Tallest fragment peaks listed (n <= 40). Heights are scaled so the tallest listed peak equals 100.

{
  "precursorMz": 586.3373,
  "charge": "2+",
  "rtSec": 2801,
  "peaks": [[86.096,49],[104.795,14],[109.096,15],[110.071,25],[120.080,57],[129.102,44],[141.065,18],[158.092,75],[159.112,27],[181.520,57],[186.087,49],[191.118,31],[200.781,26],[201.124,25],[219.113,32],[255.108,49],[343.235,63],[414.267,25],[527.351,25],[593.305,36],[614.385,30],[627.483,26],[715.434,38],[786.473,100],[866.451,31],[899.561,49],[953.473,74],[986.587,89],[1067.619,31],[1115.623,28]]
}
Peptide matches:
#1 NASLATSIAPVK: 99%
Calculated mass: 1170.6608 Da; Precursor error: -0.7 ppm; Bonds covered: 8 of 11; From protein: Cyclic nucleotide-binding domain-containing protein (TGME49_219070, S8EN17); Species: Toxoplasma gondii; Neutral mass: 1170.660 Da; Order not fixed by the main ion series: N1-A2, P10-K12
Peaks accounted for: 786.473 [y8], 986.587 [y10], 158.092 [a2], 343.235 [y3], 186.087 [b2], 86.096 [L/I immonium], 899.561 [y9], 255.108 [b3-H2O], 129.102 [y1-H2O], 715.434 [y7], 614.385 [y6], 414.267 [y4], 527.351 [y5], 201.124 [int(SL)]

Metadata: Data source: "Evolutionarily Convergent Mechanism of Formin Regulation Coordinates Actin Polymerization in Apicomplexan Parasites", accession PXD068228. Source organism: Toxoplasma gondii ME49. The protease here was trypsin. For these measurements the instrument was Orbitrap Eclipse.